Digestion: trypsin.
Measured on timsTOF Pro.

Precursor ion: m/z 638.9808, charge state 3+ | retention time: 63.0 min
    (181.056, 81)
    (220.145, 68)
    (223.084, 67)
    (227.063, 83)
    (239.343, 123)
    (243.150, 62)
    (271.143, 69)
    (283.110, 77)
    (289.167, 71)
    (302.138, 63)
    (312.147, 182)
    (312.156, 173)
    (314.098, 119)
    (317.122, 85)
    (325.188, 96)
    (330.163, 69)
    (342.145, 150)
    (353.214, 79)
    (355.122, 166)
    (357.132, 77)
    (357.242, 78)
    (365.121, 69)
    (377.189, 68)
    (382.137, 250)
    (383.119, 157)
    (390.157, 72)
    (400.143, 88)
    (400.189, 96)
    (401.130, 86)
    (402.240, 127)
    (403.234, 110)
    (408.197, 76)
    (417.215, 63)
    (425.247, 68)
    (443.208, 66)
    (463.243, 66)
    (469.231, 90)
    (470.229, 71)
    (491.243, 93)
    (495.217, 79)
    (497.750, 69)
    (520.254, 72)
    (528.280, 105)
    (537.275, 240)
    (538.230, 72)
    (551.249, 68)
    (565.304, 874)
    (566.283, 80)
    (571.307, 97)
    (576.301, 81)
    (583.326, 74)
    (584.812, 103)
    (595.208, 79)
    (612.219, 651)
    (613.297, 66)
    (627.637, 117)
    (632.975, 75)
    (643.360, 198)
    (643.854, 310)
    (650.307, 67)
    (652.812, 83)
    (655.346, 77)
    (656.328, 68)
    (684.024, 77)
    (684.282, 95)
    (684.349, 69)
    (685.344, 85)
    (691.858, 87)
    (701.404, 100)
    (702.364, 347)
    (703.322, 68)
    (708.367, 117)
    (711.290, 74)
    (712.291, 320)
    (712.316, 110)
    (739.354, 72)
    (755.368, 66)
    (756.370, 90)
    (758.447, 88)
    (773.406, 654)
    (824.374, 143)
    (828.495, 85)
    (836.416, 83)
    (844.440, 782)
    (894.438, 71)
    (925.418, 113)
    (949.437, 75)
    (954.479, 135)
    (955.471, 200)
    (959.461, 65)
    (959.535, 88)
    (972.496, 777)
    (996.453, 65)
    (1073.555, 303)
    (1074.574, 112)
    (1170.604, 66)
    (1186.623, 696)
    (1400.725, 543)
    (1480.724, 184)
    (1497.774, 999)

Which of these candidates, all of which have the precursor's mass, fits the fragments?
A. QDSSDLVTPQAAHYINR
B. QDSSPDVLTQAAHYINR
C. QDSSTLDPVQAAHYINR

It's B: QDSSPDVLTQAAHYINR. Ion types: b and y; matched: 10 for A, 14 for B and 10 for C.

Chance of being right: 99%
Explained peaks: 227.063 -> b2-NH3, 289.167 -> y2, 312.156 -> int PDV, 314.098 -> b3-NH3, 400.143 -> b4-H2O, 401.130 -> b4-NH3, 402.240 -> y3, 408.197 -> int QAAH, 528.280 -> y9-H2O++, 537.275 -> y9++, 565.304 -> y4, 584.812 -> y10-H2O++, 612.219 -> b6-H2O, 632.975 -> prec-H2O+++, 643.360 -> y11++, 685.344 -> y5-NH3, 691.858 -> y12-H2O++, 702.364 -> y5, 711.290 -> b7-H2O, 712.291 -> b7-NH3, 756.370 -> y6-NH3, 773.406 -> y6, 824.374 -> b8-H2O, 836.416 -> y15++, 844.440 -> y7, 925.418 -> b9-H2O, 955.471 -> y8-NH3, 972.496 -> y8, 1073.555 -> y9, 1186.623 -> y10, 1400.725 -> y12, 1497.774 -> y13